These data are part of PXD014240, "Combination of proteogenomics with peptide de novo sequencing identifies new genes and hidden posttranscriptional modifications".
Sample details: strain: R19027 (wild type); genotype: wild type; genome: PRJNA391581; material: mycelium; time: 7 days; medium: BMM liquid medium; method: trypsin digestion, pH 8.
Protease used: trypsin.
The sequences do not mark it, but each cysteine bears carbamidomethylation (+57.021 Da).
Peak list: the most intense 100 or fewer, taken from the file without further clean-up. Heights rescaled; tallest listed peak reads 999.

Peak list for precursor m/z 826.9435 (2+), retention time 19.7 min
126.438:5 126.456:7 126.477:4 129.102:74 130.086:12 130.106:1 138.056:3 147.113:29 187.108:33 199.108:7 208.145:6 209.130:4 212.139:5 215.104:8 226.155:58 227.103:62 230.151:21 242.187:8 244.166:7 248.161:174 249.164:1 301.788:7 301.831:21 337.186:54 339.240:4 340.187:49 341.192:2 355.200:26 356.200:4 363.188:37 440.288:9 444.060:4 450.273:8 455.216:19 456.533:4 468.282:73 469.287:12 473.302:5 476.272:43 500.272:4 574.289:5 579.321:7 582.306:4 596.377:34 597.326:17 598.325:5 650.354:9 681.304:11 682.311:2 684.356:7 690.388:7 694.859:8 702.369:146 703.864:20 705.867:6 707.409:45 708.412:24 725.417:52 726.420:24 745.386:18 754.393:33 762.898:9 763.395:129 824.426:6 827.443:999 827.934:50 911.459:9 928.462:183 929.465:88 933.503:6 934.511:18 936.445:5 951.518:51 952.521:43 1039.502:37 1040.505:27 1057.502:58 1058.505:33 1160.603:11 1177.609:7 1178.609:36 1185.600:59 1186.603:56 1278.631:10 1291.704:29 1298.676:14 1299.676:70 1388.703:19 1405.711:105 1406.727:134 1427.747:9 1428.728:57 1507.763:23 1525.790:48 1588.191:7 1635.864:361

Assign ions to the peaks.
129.10 is y1-H2O; 130.09 is y1-NH3; 130.11 is y1-H2O M+1; 147.11 is y1; 199.11 is int PE-CO; 208.15 is b2-H2O; 209.13 is b2-NH3; 226.16 is b2; 227.10 is int PE; 230.15 is y2-H2O; 242.19 is int IK; 248.16 is y2; 249.16 is y2 M+1; 337.19 is b3-H2O; 340.19 is int PEI; 341.19 is int PEI M+1; 355.20 is b3; 356.20 is b3 M+1; 363.19 is y3; 440.29 is a4; 450.27 is b4-H2O; 455.22 is int PELD; 468.28 is b4; 469.29 is b4 M+1; 476.27 is y4; 500.27 is int EIKE; 596.38 is b5; 597.33 is int PEIKE; 598.33 is int PEIKE M+1; 684.36 is y6-H2O; 702.37 is y6; 707.41 is b6-H2O; 708.41 is b6-H2O M+1; 725.42 is b6; 726.42 is b6 M+1; 762.90 is y13²⁺; 928.46 is y8; 929.47 is y8 M+1; 933.50 is b8-H2O; 951.52 is b8; 952.52 is b8 M+1; 1039.50 is y9-H2O; 1040.51 is y9-H2O M+1; 1057.50 is y9; 1058.51 is y9 M+1; 1177.61 is b10; 1185.60 is y10; 1186.60 is y10 M+1; 1298.68 is y11; 1388.70 is b12-NH3; 1405.71 is b12; 1507.76 is y13-NH3

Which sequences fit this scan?
KPEIKEPEPELDTK
Probability correct: 0.99

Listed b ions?
b2, b3, b4, b5, b6, b8, b10 and b12.

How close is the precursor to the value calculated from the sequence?
Theoretical m/z 826.9407; mass error +3.4 ppm.